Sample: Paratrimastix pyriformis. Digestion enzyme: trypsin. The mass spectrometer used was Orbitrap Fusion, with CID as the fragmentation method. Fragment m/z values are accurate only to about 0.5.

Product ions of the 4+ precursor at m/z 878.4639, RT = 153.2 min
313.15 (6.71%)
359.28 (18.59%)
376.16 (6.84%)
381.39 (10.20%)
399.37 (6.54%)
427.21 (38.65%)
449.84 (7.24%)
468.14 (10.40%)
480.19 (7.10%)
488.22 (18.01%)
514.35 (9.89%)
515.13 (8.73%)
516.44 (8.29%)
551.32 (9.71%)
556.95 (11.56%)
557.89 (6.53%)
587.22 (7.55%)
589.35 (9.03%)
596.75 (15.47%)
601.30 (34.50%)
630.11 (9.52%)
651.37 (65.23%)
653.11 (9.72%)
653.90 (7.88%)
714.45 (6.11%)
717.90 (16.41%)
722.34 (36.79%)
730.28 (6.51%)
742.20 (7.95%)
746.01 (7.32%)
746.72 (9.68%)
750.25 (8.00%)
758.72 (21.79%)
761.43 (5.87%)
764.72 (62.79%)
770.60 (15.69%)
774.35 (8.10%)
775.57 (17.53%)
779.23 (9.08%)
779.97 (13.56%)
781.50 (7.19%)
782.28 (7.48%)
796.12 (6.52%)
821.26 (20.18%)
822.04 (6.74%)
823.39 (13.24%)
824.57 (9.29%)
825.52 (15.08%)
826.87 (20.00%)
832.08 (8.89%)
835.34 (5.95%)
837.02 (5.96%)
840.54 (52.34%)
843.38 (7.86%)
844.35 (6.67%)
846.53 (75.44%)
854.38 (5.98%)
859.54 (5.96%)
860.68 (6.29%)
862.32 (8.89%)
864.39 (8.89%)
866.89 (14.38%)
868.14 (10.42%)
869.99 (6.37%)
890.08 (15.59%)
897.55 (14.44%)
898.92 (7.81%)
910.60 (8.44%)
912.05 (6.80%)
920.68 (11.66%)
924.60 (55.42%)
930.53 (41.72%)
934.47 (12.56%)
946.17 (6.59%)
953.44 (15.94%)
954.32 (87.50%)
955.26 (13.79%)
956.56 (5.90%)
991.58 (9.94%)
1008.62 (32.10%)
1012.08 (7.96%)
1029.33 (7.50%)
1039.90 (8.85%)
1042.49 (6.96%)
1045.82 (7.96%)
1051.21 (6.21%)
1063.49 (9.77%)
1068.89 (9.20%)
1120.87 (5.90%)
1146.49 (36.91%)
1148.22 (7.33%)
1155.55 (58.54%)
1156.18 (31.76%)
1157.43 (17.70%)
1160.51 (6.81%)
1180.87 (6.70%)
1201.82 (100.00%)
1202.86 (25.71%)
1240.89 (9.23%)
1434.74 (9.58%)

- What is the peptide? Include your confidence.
  [TMT6plex]-DYIELAEELEQESSSK[TMT6plex]PIAVVAYEPSR
Match confidence: 99%

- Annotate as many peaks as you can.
  359.28 -> y3, 488.22 -> y4, 651.37 -> y5, 722.34 -> y6, 821.26 -> y7, 920.68 -> y8, 991.58 -> y9, 1201.82 -> y11, 601.30 -> y11^2, 779.97 -> y12^2, 823.39 -> y13^2, 866.89 -> y14^2, 910.60 -> y15^2, 750.25 -> b4, 934.47 -> b6, 1063.49 -> b7, 1434.74 -> b10, 890.08 -> b13^2, 1155.55 -> b16^2, 924.60 -> b14-H2O^2, 480.19 -> a2, 1202.86 -> y11 iso1